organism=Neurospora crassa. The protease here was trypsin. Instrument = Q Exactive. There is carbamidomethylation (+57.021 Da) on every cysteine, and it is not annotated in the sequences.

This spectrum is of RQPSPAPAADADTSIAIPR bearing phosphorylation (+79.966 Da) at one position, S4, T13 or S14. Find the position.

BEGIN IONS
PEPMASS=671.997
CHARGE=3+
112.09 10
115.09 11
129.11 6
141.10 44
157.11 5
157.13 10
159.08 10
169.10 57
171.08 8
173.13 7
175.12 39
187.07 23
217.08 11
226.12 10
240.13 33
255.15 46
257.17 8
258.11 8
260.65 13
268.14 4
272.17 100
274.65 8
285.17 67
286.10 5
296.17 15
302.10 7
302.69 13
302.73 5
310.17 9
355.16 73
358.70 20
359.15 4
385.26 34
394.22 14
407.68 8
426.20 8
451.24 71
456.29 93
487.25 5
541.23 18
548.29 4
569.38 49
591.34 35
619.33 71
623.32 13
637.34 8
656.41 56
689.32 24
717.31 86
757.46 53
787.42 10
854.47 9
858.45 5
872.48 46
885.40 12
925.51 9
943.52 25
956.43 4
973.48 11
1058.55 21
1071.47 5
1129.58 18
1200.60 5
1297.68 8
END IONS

With the modification at S4, the peptide reads RQPS(ph)PAPAADADTSIAIPR. Compatible with b6 at 717.31, y7 at 757.46 and y8 at 872.48: S4. Not compatible: T13. For y6 at 656.41, b6 at 717.31 and y7 at 757.46, S4 gives a match and placement on S14 gives none.

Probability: 0.99
Assigned peaks: 112.09 imm R-NH3 | 129.11 a1 | 141.10 int. PA-CO | 157.11 y1-H2O | 159.08 int. AD-CO | 169.10 int. PA | 175.12 y1 | 187.07 int. AD | 217.08 int. DT | 226.12 b4-H3PO4^2 | 240.13 int. APA | 255.15 y2-NH3 | 257.17 a2 | 258.11 int. AAD | 268.14 b2-NH3 | 272.17 y2 | 274.65 b5-H3PO4^2 | 285.17 b2 | 302.10 int. DAD | 310.17 b6-H3PO4^2 | 355.16 int. PAAD | 358.70 b7-H3PO4^2 | 359.15 b6^2 | 385.26 y3 | 394.22 b8-H3PO4^2 | 407.68 b7^2 | 426.20 int. PAADA | 451.24 b4-H3PO4 | 456.29 y4 | 487.25 b10-H3PO4^2 | 541.23 int. PAADAD | 548.29 b5-H3PO4 | 569.38 y5 | 619.33 b6-H3PO4 | 656.41 y6 | 689.32 a6 | 717.31 b6 | 757.46 y7 | 787.42 b8-H3PO4 | 854.47 y8-H2O | 858.45 b9-H3PO4 | 872.48 y8 | 885.40 b8 | 925.51 y9-H2O | 943.52 y9 | 956.43 b9 | 973.48 b10-H3PO4 | 1058.55 y10 | 1071.47 b10 | 1129.58 y11 | 1297.68 y13